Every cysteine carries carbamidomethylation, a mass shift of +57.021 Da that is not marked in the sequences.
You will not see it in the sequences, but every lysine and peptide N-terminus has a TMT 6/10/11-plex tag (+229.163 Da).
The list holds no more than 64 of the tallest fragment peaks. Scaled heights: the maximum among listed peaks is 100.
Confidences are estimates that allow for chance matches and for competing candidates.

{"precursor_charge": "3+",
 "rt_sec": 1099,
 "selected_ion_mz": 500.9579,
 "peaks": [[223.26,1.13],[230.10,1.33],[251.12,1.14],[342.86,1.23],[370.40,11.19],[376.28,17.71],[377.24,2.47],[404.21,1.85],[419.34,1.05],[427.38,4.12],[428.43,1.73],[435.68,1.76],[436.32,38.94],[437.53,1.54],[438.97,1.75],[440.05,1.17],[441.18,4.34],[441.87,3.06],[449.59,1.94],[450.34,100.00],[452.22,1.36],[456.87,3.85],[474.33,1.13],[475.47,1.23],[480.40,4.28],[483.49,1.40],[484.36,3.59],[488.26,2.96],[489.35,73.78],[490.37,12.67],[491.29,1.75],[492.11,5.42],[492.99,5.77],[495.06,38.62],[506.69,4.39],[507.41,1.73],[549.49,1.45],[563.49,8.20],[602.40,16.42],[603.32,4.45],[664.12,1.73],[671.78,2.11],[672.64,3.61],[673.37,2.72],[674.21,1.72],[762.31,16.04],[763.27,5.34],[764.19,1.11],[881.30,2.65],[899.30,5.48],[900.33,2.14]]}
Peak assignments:
376.28 y1
489.35 y2
602.40 y3
370.40 y4(2+)
762.31 b5
899.30 b6
450.34 b6(2+)
506.69 b7(2+)
563.49 b8(2+)
881.30 b6-H2O
441.18 b6-H2O(2+)
495.06 p-H2O(3+)
377.24 y1 iso1
490.37 y2 iso1
603.32 y3 iso1
763.27 b5 iso1
900.33 b6 iso1
First choice: LCSGDHILK
ID confidence: 99%
Formula: C60[13C]8H115N15[15N]2O18S; Cleavages seen: 4 of 8; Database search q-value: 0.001; From protein: Multiple PDZ domain protein (MPDZ, O75970); Organism: Homo sapiens; Precursor neutral mass: 1499.852 Da; Residues whose order the peaks leave open: L1-D5

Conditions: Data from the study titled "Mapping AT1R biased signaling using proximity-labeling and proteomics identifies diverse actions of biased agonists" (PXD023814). This one is from Homo sapiens. Experimental condition: material: cells (streptavidin-enriched proximity-labeled proteins); genotype: doxycycline-inducible AT1R-APEX overexpression; extract: biotin-streptavidin enrichment; method: TMT multiplexed labeling, Orbitrap. The enzyme used for digestion was trypsin. The fragments were produced by CID. The fragment scans are low resolution (about ±0.5 m/z).